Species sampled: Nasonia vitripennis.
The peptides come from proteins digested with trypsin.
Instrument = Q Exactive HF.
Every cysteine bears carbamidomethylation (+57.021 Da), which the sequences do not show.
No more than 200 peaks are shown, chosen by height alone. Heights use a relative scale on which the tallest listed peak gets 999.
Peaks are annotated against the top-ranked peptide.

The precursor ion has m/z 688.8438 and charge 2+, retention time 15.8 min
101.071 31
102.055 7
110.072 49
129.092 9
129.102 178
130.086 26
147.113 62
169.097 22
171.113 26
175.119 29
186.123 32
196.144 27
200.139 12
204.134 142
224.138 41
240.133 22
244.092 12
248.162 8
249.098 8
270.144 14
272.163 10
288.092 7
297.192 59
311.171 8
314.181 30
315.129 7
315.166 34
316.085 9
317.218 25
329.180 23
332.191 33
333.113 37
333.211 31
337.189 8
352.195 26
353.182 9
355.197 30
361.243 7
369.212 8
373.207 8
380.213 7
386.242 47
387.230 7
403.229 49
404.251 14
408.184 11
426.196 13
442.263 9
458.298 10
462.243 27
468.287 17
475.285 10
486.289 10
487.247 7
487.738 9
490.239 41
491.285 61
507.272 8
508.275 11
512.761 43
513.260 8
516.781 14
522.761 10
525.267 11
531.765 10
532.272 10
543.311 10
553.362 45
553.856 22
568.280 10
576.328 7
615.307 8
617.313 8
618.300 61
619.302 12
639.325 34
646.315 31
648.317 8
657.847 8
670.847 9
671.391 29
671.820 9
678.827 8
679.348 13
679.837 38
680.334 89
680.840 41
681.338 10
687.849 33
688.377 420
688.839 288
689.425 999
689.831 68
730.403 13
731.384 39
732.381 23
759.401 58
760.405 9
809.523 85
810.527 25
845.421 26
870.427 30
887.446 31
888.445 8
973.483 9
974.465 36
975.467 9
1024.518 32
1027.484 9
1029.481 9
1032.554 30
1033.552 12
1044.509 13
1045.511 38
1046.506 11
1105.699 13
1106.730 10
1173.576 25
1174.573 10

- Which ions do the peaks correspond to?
  101.07 is Imm-Q, 102.06 is Imm-E, 110.07 is Imm-H, 129.10 is y(1)-H2O, 130.09 is y(1)-NH3, 147.11 is y(1), 186.12 is y(2)-H2O, 204.13 is y(2), 244.09 is NE internal, 314.18 is y(3)-H2O, 315.13 is NEA internal, 315.17 is y(3)-NH3, 332.19 is y(3), 353.18 is b(3), 403.23 is y(4), 462.24 is a(4), 487.74 is b(8)++, 490.24 is b(4), 512.76 is y(9)++, 513.26 is y(9)++ iso1, 532.27 is y(5), 568.28 is y(10)-NH3++, 618.30 is b(5), 619.30 is b(5) iso1, 646.32 is y(6), 679.84 is precursor-H2O++, 680.33 is precursor-NH3++, 680.84 is precursor-NH3++ iso1, 681.34 is precursor-NH3++ iso2, 731.38 is b(6), 732.38 is b(6) iso1, 759.40 is y(7), 760.41 is y(7) iso1, 845.42 is b(7), 870.43 is y(8)-NH3, 887.45 is y(8), 888.45 is y(8) iso1, 974.47 is b(8), 975.47 is b(8) iso1, 1024.52 is y(9), 1027.48 is b(9)-H2O, 1045.51 is b(9), 1046.51 is b(9) iso1, 1173.58 is b(10), 1174.57 is b(10) iso1

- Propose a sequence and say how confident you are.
  (-17.03)-QLQHQLNEAQGK
Reliability: 90%

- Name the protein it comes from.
  Myosin heavy chain, muscle (A0A7M7PYU5), residues 1310 to 1321; the same sequence is also encoded elsewhere (other genes: 29).